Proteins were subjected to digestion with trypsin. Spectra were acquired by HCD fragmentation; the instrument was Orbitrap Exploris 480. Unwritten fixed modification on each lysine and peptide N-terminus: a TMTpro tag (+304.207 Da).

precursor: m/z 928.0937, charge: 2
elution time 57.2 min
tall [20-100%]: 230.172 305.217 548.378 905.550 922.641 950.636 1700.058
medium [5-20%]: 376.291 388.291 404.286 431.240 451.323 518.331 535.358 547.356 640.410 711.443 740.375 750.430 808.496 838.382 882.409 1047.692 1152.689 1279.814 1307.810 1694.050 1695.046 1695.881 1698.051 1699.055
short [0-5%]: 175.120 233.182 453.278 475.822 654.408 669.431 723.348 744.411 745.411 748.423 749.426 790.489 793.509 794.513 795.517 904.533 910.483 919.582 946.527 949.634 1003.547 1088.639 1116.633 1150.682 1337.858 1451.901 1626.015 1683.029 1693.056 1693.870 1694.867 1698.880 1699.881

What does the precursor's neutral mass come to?
1854.173 Da, where the mass equals 2 times (m/z − 1.00728).

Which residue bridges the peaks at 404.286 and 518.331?
A gap of 114.045 fits asparagine (N), residue mass 114.043.

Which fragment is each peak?
y5 = 905.550, y2 = 548.378, b3 = 950.636, a3 = 922.641, tag ion = 305.217, b1 = 404.286, y4 = 808.496, b6 = 1307.810, y3 = 711.443, b2 = 518.331, internal-NK = 547.356, a6 = 1279.814, a1 = 376.291, y1 = 451.323, b4 = 1047.692, y4-H2O = 790.489, b6++ = 654.408, y6 = 1337.858, y5++ = 453.278, y7 = 1451.901, precursor-NH3++ = 919.582, y6++ = 669.431

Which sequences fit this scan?
VNKPPYPK (99%)

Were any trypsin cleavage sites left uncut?
No missed cleavages.

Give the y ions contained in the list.
y1, y2, y3, y4, y5, y6 and y7.

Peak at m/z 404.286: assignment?
The peak at m/z 404.286 is b1: the first residue (V), charge 1+.

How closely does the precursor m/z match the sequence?
The error is +9.7 ppm relative to the theoretical m/z of 928.0847.